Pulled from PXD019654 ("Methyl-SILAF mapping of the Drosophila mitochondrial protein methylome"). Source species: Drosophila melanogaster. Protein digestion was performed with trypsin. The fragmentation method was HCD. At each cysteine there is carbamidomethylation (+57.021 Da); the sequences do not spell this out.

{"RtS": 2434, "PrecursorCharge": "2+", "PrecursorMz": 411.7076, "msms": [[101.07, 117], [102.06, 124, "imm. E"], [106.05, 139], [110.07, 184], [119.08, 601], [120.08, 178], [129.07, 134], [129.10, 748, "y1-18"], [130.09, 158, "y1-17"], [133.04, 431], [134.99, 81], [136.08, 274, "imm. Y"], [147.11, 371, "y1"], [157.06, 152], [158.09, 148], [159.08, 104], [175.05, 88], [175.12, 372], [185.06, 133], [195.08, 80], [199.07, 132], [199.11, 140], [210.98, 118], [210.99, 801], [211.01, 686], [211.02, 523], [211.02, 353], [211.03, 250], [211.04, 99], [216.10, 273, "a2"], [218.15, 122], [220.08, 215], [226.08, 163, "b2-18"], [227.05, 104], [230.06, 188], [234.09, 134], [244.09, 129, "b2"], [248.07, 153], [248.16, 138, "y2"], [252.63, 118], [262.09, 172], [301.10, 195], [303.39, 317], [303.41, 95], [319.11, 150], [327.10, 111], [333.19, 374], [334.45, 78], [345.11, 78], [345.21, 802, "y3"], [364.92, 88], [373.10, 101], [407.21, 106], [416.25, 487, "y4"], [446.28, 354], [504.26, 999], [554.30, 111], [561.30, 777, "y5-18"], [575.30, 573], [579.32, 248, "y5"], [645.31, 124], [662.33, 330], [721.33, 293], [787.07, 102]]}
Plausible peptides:
* NEYAPTK (confidence 90%)
PTMs: none | Theoretical neutral mass: 821.3919 Da | Precursor error: +10.6 ppm | Intensity explained: 28% | Backbone bonds with an ion: 5 of 6 | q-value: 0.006